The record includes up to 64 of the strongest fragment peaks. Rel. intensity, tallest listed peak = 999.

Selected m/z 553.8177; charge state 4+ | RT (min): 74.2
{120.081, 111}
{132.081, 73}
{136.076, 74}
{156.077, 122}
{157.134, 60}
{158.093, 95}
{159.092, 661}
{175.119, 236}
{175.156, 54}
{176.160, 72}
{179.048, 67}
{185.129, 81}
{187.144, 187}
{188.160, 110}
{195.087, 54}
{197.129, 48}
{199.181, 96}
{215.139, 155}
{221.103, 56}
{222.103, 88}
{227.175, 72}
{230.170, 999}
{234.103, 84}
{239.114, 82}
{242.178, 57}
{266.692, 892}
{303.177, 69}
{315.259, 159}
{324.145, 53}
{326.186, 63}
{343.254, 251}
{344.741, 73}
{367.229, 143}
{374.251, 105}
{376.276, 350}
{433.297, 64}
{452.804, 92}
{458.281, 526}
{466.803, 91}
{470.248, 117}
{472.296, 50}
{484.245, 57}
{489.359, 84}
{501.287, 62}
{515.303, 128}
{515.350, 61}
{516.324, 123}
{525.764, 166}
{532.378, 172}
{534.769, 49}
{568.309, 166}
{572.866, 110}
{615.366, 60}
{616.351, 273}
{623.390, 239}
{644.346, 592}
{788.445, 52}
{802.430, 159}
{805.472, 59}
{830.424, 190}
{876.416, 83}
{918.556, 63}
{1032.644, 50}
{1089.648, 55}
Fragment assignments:
tag ion 230.170
y2++ 266.692
imm(W) 159.092
b4 644.346
b2 458.281
a4 616.351
b1 343.254
y9++ 623.390
y1 175.119
b5 830.424
internal-TI-CO 187.144
y2 532.378
b7-H2O++ 525.764
a1 315.259
a5 802.430
internal-TI 215.139
b3 515.303
y7++ 516.324
y8++ 572.866
internal-II-CO 199.181
y1-NH3 158.093
internal-HT 239.114
internal-LA 185.129
internal-II 227.175
y6 918.556
y2-NH3 515.350
internal-LA-CO 157.134
y5 805.472
b6++ 484.245
internal-HT-H2O 221.103
internal-WH 324.145
y5-NH3 788.445
b7++ 534.769
internal-TI-H2O 197.129
Call: [+229.1629]-IN[+0.9840]GEWHTIILASDK[+229.1629]R
Match probability: 99%
Chemical formula: C94[13C]8H164N24[15N]2O28; Monoisotopic mass: 2211.2417 Da

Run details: The sample comes from Mus musculus. The sample: material: liver. Enzyme: trypsin. The mass spectrometer was Q Exactive HF.